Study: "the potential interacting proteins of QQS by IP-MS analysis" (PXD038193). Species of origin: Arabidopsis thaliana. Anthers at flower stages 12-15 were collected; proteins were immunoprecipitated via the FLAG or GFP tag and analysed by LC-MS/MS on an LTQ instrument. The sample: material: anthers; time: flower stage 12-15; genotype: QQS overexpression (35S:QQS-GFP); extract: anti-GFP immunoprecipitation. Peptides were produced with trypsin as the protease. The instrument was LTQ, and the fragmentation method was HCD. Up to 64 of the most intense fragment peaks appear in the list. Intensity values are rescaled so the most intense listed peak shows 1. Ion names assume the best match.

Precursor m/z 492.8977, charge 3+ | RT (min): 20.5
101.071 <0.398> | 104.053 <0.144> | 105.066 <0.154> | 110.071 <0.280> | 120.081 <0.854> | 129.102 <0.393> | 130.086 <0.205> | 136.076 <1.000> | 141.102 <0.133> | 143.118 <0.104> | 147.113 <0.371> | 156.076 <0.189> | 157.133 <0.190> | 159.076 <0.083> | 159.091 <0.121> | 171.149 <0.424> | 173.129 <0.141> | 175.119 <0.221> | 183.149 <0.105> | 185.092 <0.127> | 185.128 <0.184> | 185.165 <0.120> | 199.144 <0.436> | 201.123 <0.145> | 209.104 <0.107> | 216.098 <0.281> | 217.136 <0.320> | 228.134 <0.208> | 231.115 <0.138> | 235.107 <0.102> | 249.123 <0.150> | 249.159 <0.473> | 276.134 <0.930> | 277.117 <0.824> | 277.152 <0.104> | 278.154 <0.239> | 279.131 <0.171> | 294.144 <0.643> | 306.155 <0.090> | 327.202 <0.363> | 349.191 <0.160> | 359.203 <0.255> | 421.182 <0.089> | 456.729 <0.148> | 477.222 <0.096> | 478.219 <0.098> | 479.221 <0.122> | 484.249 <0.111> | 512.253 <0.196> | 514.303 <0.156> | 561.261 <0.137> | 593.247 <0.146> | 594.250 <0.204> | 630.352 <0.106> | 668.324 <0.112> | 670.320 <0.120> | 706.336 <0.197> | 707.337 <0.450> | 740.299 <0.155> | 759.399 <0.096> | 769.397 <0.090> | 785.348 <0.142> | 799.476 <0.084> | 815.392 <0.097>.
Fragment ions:
* 147.113 = y1
* 278.154 = y2
* 349.191 = y3
* 512.253 = y4
* 670.320 = y6
* 785.348 = y7
* 421.182 = b4
* 129.102 = y1-H2O
* 130.086 = y1-NH3
* 185.092 = a2
* 306.155 = PAH internal
* 104.053 = imm M
* 110.071 = imm H
* 136.076 = imm Y
ID: DPAHLSADGTYAMK
Confidence: near certain
Not ruled out: none
Monoisotopic mass: 1475.6715 Da
Mass error: -0.1 ppm
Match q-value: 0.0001
Neutral mass: 1475.671 Da
Order not fixed by the main ion series: D1-H4, L5-A7, G9-T10